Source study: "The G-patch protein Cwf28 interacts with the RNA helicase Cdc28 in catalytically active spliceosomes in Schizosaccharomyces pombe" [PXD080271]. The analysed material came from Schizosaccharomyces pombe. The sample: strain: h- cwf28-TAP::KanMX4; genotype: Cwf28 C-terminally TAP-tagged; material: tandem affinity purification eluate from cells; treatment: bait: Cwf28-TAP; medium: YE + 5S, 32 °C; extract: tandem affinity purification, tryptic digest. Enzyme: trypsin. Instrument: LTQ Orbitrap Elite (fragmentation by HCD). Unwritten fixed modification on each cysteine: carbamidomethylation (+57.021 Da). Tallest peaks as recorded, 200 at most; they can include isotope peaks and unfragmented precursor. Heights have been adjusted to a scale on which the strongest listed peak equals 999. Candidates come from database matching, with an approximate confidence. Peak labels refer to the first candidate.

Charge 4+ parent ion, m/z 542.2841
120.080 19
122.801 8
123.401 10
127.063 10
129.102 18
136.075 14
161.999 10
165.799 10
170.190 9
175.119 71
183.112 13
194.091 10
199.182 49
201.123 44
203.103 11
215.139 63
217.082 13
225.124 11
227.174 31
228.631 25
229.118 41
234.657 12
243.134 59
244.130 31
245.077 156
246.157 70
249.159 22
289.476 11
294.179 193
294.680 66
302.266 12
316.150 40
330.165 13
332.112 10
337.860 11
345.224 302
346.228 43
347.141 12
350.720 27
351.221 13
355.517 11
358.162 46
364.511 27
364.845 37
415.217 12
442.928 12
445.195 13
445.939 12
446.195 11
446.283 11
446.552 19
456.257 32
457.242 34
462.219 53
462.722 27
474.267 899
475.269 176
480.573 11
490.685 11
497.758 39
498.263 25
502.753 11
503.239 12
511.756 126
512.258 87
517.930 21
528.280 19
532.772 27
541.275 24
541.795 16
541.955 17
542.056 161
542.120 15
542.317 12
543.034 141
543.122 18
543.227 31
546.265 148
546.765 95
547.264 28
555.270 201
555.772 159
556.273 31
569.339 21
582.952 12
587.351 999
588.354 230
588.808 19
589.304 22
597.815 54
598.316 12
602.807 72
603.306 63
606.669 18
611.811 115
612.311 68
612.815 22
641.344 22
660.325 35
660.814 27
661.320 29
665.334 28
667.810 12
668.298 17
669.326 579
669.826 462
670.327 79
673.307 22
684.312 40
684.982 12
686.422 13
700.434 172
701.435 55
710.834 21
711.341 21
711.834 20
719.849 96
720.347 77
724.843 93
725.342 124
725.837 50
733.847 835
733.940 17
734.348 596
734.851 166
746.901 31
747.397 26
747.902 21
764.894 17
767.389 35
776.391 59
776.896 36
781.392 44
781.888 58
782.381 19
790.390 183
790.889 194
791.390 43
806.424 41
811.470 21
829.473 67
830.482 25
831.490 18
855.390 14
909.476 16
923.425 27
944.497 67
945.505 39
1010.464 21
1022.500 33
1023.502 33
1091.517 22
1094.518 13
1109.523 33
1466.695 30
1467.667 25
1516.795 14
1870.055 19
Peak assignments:
mz,ion
175.119,y1 +R
246.157,y2 +A
345.224,y3 +V
474.267,y4 +E
587.351,y5 +I
294.179,y5²⁺
700.434,y6 +I
350.720,y6²⁺
829.473,y7 +E
944.497,y8 +D
244.130,b2 +DK
457.242,b4 +NV
528.280,b5 +A
665.334,b6 +H
923.425,b9 +SGN
462.219,b9²⁺
1022.500,b10 +V
511.756,b10²⁺
1109.523,b11 +S
555.270,b11²⁺
611.811,b12²⁺ +L
669.326,b13²⁺ +D
446.552,b13³⁺
1466.695,b14 +E
733.847,b14²⁺
790.390,b15²⁺ +I
456.257,y4-H2O
228.631,y4-H2O²⁺
569.339,y5-H2O
811.470,y7-H2O
502.753,b10-H2O²⁺
503.239,b10-NH3²⁺
1091.517,b11-H2O
546.265,b11-H2O²⁺
602.807,b12-H2O²⁺
660.325,b13-H2O²⁺
660.814,b13-NH3²⁺
724.843,b14-H2O²⁺
725.342,b14-NH3²⁺
781.392,b15-H2O²⁺
183.112,internal-SL-H2O
199.182,internal-II-CO
201.123,internal-SL
215.139,internal-EI-CO
217.082,internal-DE-CO
225.124,internal-EI-H2O
227.174,internal-II
229.118,internal-LD
243.134,internal-EI
245.077,internal-DE
316.150,internal-SLD
358.162,internal-LDE
415.217,internal-VSLD
445.195,internal-SLDE
294.680,y5²⁺ M+1
346.228,y3 M+1
351.221,y6²⁺ M+1
462.722,b9²⁺ M+1
475.269,y4 M+1
512.258,b10²⁺ M+1
546.765,b11-H2O²⁺ M+1
547.264,b11-H2O²⁺ M+2
555.772,b11²⁺ M+1
556.273,b11²⁺ M+2
588.354,y5 M+1
603.306,b12-H2O²⁺ M+1
612.311,b12²⁺ M+1
612.815,b12²⁺ M+2
661.320,b13-NH3²⁺ M+1
669.826,b13²⁺ M+1
670.327,b13²⁺ M+2
701.435,y6 M+1
725.837,b14-NH3²⁺ M+1
734.348,b14²⁺ M+1
734.851,b14²⁺ M+2
781.888,b15-H2O²⁺ M+1
790.889,b15²⁺ M+1
791.390,b15²⁺ M+2
830.482,y7 M+1
831.490,y7 M+2
945.505,y8 M+1
1023.502,b10 M+1
First choice: DKNVAHSGNVSLDEIIEVAR
Posterior probability: 99%
Competing matches: none
Formula: C91H152N28O33
Theoretical neutral mass: 2165.1077 Da
Mass error: -0.2 ppm
Matched intensity: 84%
Measured neutral mass: 2165.107 Da
Residues whose order the peaks leave open: D1-K2, N3-V4, S7-N9